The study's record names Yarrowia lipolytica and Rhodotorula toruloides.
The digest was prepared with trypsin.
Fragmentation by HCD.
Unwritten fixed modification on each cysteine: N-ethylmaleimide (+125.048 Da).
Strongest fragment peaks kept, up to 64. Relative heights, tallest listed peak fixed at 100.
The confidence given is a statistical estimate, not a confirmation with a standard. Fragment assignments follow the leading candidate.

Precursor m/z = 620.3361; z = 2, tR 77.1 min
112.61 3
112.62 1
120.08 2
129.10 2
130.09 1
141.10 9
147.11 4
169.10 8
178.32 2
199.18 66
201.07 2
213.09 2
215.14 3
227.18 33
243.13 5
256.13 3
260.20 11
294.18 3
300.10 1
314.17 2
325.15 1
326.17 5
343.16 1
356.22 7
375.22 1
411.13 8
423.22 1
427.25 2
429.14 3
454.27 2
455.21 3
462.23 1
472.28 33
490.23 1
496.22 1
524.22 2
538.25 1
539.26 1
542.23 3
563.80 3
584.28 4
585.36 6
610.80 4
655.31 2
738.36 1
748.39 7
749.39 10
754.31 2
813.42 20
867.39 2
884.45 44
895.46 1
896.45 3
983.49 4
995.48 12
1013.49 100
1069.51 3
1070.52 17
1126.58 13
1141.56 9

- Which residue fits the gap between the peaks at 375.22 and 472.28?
  Observed 97.06, residue mass 97.05, matched to proline (P).

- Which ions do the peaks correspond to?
  129.10 y1-H2O, 130.09 y1-NH3, 147.11 y1, 199.18 a2, 213.09 int PD, 215.14 int LE-CO, 227.18 b2, 243.13 int LE, 260.20 y2, 300.10 int AC, 314.17 int LEA, 326.17 int LPD, 356.22 b3, 375.22 y3, 411.13 int EAC-H2O, 427.25 b4, 429.14 int EAC, 454.27 y4-H2O, 472.28 y4, 542.23 int LEAC, 563.80 y9++, 585.36 y5, 655.31 b5, 813.42 y6, 884.45 y7, 995.48 y8-H2O, 1013.49 y8, 1126.58 y9

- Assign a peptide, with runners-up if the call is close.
  LLEACLPDLK
ID confidence: very high

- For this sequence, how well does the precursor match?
  Compared with the calculated m/z (620.3363), the error amounts to -0.3 ppm.